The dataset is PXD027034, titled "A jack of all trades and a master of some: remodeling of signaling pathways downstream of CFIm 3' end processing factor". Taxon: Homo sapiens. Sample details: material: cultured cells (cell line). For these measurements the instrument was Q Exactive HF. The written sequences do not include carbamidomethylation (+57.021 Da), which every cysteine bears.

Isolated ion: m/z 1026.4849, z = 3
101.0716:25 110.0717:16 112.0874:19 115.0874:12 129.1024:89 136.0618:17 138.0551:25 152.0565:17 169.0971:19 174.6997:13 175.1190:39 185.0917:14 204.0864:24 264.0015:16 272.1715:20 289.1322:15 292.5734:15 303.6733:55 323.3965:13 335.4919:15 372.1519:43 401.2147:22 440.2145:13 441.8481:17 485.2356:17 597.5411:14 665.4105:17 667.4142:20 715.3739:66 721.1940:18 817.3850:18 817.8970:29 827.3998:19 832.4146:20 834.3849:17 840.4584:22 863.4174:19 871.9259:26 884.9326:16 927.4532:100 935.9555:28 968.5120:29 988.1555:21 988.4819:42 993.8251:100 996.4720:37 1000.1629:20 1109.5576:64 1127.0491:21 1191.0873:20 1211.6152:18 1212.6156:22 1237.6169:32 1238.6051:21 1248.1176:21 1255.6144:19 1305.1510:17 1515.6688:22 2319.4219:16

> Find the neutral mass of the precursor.
3076.433 Da, where the mass equals 3 times (m/z − 1.00728).

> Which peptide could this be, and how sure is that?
{"GGEQINKIQQDSGCKVQIS[+79.9663]PDSGGLPER": "99%"}

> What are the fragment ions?
927.4532 y9; 993.8251 parent-H3PO4+++; 715.3739 y7; 1109.5576 y11-H3PO4; 372.1519 b4; 988.4819 y26+++; 175.1190 y1; 996.4720 y10-H3PO4; 1237.6169 y12-H3PO4; 968.5120 b9; 935.9555 b17++; 871.9259 b16++; 101.0716 immonium Q; 401.2147 y3; 840.4584 b8; 1248.1176 y23-H3PO4++; 1127.0491 y21-H3PO4++; 1238.6051 y12-H3PO4 13C; 1191.0873 y22-H3PO4++; 112.0874 immonium R-NH3; 863.4174 b16-NH3++; 485.2356 b5; 884.9326 y17-H3PO4++; 289.1322 int(CK)